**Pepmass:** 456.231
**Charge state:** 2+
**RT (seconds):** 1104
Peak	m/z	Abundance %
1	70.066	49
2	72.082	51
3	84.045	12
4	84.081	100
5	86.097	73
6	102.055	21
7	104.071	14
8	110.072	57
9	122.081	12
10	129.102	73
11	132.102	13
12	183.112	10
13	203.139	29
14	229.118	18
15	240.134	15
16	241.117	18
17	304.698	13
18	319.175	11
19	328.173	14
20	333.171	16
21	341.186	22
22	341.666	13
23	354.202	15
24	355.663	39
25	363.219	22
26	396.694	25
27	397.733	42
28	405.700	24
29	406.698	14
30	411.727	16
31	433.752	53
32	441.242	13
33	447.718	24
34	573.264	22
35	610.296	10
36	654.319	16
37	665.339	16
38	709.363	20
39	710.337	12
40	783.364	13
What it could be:
#1 KEVNGHEV (90%)
PTMs: none
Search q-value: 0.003
Source protein: Protein PALS2 (PALS2, Q9NZW5)
Position in protein: 176-183
Species: Homo sapiens
Precursor neutral mass: 910.447 Da
Annotated peaks: 654.319: y6; 783.364: y7; 665.339: b6; 333.171: b6++; 229.118: y2-H2O; 240.134: b2-H2O; 241.117: b2-NH3; 447.718: precursor-NH3++; 72.082: immonium V; 84.045: immonium E-H2O; 84.081: immonium K-NH3; 102.055: immonium E; 110.072: immonium H

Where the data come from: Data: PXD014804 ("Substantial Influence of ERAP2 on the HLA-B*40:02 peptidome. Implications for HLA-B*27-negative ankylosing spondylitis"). Organism of origin: Homo sapiens. Experimental condition: strain: HMy2.C1R transfected with HLA-B*40:02; material: B lymphoblastoid cells; extract: HLA class I-bound peptides (W6/32 immunoaffinity, acid elution). No protease digestion was performed before the peptides were measured. MS/MS on Q Exactive, fragmentation by HCD.